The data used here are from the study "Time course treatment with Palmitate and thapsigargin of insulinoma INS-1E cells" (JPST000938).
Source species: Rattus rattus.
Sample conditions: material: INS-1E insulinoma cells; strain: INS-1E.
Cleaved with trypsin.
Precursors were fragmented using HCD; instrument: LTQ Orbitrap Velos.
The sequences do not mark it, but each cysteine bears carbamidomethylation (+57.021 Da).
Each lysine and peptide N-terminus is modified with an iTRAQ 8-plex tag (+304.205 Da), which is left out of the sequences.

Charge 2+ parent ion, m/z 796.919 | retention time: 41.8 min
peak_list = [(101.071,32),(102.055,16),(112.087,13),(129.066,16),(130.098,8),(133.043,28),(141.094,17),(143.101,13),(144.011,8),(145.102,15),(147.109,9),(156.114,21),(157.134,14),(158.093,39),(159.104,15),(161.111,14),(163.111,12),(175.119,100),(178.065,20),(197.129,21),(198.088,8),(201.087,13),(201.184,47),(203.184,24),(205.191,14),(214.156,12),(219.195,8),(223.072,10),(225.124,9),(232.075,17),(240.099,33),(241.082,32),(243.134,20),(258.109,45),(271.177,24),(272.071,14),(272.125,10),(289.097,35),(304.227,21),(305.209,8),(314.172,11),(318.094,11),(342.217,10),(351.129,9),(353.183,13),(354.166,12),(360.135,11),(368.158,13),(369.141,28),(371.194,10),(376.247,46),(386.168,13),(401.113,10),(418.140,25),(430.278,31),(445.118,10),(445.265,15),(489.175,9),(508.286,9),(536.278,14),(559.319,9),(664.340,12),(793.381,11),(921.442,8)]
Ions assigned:
m/z 175.119: y1
m/z 376.247: b1
m/z 158.093: y1-NH3
m/z 101.071: immonium Q
m/z 430.278: y4
m/z 133.043: immonium C(cam)
m/z 418.140: CQE internal
m/z 271.177: y2-NH3
m/z 102.055: immonium E
m/z 536.278: b2
m/z 368.158: QEQ-H2O internal
m/z 353.183: EQI-H2O internal
m/z 386.168: QEQ internal
m/z 112.087: immonium R-NH3
m/z 664.340: b3
m/z 314.172: IEA internal
m/z 793.381: b4
m/z 342.217: y3-NH3
m/z 272.125: EAA internal
m/z 371.194: EQI internal
m/z 508.286: a2
m/z 559.319: y5
m/z 921.442: b5
m/z 305.209: tag ion
Putative peptide: ACQEQIEAALR [secure]
Modified residues: only the fixed ones; Elemental formula: C59[13C]7H113N20[15N]O22S; Calculated mass: 1591.8295 Da; Explained intensity: 43%; Bonds covered: 8 of 10; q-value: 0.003; Source protein: G1/S-specific cyclin-D3 (Ccnd3, M0R5N2); Measured neutral mass: 1591.823 Da; Order taken from the database: A8-L10